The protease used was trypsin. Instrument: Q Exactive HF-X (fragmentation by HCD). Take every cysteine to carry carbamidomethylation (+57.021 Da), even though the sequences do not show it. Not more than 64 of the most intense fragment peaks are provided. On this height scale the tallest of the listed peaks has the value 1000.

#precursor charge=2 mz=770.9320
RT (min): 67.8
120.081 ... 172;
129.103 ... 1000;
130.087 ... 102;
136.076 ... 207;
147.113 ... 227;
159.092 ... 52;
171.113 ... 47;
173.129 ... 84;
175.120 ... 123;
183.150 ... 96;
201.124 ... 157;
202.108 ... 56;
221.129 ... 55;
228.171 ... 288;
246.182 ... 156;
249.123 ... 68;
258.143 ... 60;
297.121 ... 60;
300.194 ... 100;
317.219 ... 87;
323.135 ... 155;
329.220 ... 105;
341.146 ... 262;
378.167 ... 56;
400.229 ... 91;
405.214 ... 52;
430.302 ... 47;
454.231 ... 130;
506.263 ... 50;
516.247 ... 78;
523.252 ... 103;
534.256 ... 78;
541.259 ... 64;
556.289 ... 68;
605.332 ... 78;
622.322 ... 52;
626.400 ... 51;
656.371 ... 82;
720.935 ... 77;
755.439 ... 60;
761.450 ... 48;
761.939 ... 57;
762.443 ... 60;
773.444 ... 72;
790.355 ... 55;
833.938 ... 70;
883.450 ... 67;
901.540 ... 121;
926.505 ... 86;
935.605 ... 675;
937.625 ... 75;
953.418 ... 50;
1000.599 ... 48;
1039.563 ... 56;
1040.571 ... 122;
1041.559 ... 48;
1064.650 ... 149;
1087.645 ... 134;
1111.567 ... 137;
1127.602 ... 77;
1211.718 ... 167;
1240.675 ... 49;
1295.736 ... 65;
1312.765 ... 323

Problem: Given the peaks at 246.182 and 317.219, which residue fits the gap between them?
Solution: The residue mass of alanine (A) is 71.037, which matches the gap of 71.037.

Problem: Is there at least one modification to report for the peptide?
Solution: Yes, this peptide has cyclisation to pyroglutamate on the N-terminus.

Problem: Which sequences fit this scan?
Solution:
#1 (-17.03)-QTQLSVKDVELAVK (confidence 99%)

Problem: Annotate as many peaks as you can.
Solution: 129.103 y1-H2O+; 130.087 y1-NH3+; 147.113 y1+; 246.182 y2+; 300.194 y3-NH3+; 317.219 y3+; 323.135 b3-H2O+; 341.146 b3+; 430.302 y4+; 454.231 b4+; 523.252 b5-H2O+; 541.259 b5+; 556.289 b10++; 622.322 b6-H2O+; 656.371 y12-NH3++; 755.439 y7-H2O+; 761.939 prec-H2O++; 762.443 prec-H2O++ M+1; 773.444 y7+; 883.450 b8+; 901.540 y8+; 1000.599 y9+; 1087.645 y10+; 1111.567 b10+
Likely interfering peptide: VKTFEPVLLLGPAR (2+), giving 175.120 y1+; 228.171 b2+; 329.220 b3+; 400.229 y4+; 605.332 b5+; 626.400 y6+; 935.605 y9+; 1064.650 y10+; 1211.718 y11+; 1312.765 y12+